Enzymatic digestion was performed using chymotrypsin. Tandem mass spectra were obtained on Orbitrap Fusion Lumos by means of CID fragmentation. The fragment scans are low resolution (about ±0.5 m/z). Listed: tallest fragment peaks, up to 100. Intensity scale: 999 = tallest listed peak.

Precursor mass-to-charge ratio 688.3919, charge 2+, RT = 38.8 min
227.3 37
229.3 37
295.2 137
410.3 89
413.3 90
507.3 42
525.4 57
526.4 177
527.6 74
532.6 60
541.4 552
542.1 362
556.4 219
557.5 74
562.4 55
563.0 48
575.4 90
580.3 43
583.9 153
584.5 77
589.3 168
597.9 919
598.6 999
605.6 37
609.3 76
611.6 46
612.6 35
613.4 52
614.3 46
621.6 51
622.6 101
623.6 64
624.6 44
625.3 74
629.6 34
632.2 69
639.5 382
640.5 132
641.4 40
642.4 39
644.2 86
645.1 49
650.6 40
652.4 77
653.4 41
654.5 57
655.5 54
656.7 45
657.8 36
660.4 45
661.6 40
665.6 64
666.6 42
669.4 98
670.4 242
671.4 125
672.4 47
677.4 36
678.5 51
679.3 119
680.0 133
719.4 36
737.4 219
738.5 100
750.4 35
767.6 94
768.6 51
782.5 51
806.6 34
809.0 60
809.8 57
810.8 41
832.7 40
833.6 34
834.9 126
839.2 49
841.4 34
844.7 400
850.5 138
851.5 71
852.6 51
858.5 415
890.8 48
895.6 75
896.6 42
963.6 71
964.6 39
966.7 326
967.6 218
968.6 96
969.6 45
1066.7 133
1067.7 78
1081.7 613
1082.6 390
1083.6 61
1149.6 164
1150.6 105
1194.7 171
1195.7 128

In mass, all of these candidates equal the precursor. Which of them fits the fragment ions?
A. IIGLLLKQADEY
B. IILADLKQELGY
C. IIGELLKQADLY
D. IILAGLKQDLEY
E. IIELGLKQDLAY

C = IIGELLKQADLY. Matching the b and y ions to the spectrum gives 8 for A, 13 for B, 20 for C, 6 for D and 14 for E.

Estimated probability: 99%
Explained peaks:
b11^2	597.9
b10	1081.7
b10^2	541.4
b10 M+1	1082.6
b6	639.5
b9	966.7
y6	737.4
b9 M+1	967.6
b5	526.4
b11	1194.7
y10	1149.6
y7	850.5
y2	295.2
b6 M+1	640.5
b11 M+1	1195.7
parent-H2O^2	679.3
y10 M+1	1150.6
y6 M+1	738.5
b7	767.6
b4	413.3
y10^2	575.4
y3	410.3
y5	609.3
b8	895.6
b5 M+1	527.6
y7 M+1	851.5
y8	963.6
b7 M+1	768.6
b8 M+1	896.6
y8 M+1	964.6
b2	227.3
y6-H2O	719.4